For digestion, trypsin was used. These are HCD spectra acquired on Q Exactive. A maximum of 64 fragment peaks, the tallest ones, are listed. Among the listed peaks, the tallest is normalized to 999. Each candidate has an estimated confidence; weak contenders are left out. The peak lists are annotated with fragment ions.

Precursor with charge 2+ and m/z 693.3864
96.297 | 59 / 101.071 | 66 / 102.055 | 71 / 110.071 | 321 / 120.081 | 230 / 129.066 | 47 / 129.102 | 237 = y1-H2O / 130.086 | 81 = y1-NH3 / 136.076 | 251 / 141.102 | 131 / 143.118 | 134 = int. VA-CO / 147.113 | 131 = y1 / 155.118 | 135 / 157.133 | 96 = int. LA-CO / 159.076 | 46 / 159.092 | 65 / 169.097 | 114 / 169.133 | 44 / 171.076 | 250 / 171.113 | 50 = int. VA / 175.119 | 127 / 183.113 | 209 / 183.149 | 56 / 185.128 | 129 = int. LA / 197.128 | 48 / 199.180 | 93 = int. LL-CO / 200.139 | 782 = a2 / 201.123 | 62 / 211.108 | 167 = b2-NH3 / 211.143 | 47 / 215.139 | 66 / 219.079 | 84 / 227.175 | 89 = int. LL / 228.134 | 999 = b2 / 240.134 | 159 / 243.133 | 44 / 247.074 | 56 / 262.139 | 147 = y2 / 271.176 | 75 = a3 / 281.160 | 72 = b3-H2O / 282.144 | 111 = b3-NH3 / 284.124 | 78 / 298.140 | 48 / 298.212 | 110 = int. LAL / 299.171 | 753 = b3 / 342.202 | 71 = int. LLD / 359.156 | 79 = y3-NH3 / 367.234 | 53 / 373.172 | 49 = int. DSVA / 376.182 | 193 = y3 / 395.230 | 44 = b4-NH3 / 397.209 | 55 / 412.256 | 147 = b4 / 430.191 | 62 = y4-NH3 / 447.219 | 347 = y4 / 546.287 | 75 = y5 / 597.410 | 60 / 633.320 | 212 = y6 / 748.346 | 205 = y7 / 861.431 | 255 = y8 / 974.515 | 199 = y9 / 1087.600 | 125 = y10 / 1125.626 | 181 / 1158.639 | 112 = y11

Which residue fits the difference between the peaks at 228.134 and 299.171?
Observed difference: 71.037. Matching residue: alanine (A). Residue mass: 71.037.

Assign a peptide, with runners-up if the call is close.
NLALLLDSVANDK - almost certain